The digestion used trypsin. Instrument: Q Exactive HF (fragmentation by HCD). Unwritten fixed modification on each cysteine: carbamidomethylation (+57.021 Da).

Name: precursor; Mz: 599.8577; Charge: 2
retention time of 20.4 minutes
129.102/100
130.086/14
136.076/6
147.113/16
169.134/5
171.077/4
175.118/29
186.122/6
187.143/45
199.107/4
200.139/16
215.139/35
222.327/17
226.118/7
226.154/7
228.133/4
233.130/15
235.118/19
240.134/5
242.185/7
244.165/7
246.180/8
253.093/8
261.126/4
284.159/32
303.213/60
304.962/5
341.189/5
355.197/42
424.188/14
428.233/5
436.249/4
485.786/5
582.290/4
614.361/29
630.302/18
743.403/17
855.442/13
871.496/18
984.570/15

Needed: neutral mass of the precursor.
The m/z less the proton mass (1.00728), all multiplied by 2, is 1197.701 Da.

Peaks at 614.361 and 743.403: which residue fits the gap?
It works out to 129.042, which fits glutamate (E) (residue mass 129.043).

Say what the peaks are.
175.118 y1 | 303.213 y2 | 614.361 y5 | 743.403 y6 | 871.496 y7 | 436.249 y7^2+ | 984.570 y8 | 215.139 b2 | 187.143 a2 | 355.197 KEP internal

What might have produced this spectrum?
TLIKEPVDKR
P(correct): 0.99

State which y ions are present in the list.
y1, y2, y5, y6, y7 and y8.